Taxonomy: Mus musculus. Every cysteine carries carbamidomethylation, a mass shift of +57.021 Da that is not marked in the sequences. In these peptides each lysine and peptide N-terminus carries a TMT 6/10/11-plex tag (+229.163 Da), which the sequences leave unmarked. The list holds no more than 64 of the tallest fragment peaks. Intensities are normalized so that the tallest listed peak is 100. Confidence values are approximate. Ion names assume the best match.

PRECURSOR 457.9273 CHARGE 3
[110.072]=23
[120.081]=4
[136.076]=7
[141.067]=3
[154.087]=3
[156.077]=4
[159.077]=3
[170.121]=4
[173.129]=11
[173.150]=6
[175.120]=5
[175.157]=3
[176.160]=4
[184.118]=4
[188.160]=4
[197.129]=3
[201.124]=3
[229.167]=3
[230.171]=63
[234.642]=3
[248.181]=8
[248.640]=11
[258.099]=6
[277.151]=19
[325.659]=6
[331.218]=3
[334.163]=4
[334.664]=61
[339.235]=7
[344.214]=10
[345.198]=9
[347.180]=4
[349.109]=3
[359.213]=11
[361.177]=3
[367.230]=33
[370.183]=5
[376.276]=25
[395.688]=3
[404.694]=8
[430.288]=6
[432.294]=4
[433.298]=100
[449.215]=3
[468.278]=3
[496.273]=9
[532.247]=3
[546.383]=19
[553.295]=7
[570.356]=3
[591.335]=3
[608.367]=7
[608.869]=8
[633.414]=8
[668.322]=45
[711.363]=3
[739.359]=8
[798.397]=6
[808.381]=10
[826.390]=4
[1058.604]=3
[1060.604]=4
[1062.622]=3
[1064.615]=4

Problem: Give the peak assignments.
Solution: 376.276 -> y1 +K | 433.298 -> y2 +G | 546.383 -> y3 +L | 633.414 -> y4 +S | 367.230 -> b1 +H | 184.118 -> b1 2+ | 496.273 -> b2 +Q(deam) | 248.640 -> b2 2+ | 553.295 -> b3 +G | 277.151 -> b3 2+ | 668.322 -> b4 +N(deam) | 334.664 -> b4 2+ | 739.359 -> b5 +A | 370.183 -> b5 2+ | 826.390 -> b6 +S | 344.214 -> y5-NH3 2+ | 325.659 -> b4-H2O 2+ | 361.177 -> b5-H2O 2+ | 808.381 -> b6-H2O | 404.694 -> b6-H2O 2+ | 339.235 -> a1 | 468.278 -> a2 | 711.363 -> a5 | 798.397 -> a6 | 141.067 -> AS-H2O internal | 159.077 -> AS internal | 173.129 -> SL-CO internal | 201.124 -> SL internal | 110.072 -> Imm-H | 230.171 -> whole tag

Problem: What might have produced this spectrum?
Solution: HQ(deam)GN(deam)ASLGK (confident)

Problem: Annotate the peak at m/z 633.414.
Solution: m/z 633.414 corresponds to y4, i.e. the last 4 residues (SLGK), charge 1+.

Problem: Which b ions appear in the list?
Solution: b1, b2, b3, b4, b5 and b6.

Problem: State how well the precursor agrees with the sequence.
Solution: The m/z should be 457.9259 in theory, so the error is +3.0 ppm.

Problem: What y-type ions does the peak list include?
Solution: y1, y2, y3 and y4.